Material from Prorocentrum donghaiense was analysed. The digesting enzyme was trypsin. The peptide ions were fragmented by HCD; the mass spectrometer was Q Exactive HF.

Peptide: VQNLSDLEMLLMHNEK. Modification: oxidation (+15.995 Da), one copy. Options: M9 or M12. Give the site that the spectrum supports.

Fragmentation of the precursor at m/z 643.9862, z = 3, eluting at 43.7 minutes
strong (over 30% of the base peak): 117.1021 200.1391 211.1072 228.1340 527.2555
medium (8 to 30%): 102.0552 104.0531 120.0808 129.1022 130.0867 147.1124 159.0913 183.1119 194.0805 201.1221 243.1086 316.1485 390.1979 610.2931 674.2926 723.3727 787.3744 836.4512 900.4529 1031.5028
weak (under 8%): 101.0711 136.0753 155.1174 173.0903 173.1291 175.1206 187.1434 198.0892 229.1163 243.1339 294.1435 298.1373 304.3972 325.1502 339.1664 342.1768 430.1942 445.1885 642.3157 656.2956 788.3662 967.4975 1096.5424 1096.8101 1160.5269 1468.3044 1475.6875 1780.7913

The modified residue is M12: VQNLSDLEMLLM[Oxidation]HNEK. y5 at 674.2926, y6 at 787.3744 and y7 at 900.4529 can be matched with the modification on M12, but not with it on M9.

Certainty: 99%
Fragment assignments: 147.1124 [y1], 390.1979 [y3], 527.2555 [y4], 674.2926 [y5], 787.3744 [y6], 900.4529 [y7], 1031.5028 [y8], 1475.6875 [y12], 228.1340 [b2], 342.1768 [b3], 129.1022 [y1-H2O], 130.0867 [y1-NH3], 610.2931 [y5-CH4SO], 723.3727 [y6-CH4SO], 967.4975 [y8-CH4SO], 1096.5424 [y9-CH4SO], 211.1072 [b2-NH3], 325.1502 [b3-NH3], 200.1391 [a2], 173.1291 [internal-LS-CO], 183.1119 [internal-LS-H2O], 201.1221 [internal-LS], 229.1163 [internal-DL], 243.1086 [internal-QN], 243.1339 [internal-LE], 298.1373 [internal-LSD-H2O], 316.1485 [internal-LSD], 430.1942 [internal-NLSD], 101.0711 [imm Q], 102.0552 [imm E], 104.0531 [imm M]